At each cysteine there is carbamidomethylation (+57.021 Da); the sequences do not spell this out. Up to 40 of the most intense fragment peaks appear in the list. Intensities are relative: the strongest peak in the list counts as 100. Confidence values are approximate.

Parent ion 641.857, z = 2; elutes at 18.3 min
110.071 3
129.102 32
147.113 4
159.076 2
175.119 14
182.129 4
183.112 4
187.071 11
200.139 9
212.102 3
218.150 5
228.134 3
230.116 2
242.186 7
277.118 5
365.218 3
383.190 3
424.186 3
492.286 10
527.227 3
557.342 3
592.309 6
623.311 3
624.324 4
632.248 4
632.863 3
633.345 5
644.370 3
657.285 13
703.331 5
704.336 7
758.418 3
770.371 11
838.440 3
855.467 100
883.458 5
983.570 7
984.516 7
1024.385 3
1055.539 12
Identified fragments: 175.12 (y1 +R), 557.34 (y5), 644.37 (y6 +S), 758.42 (y7 +N), 855.47 (y8 +P), 983.57 (y9 +K), 492.29 (y9++), 187.07 (b2 +DA), 838.44 (y8-NH3), 159.08 (a2), 632.86 (parent-H2O++), 633.35 (parent-NH3++), 212.10 (int PN), 242.19 (int LK)
Assignment: DALKPNSPLTAR, 0.99
Molecular formula: C55H95N17O18
Bonds covered: 7 of 11
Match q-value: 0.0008
Order not fixed by the main ion series: D1-A2, P8-A11

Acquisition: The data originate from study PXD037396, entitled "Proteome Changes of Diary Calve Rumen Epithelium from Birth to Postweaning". Organism: Bos taurus. Experimental condition: strain: Holstein; material: rumen epithelium. The proteins were cleaved with trypsin. Acquisition: HCD on Q Exactive HF.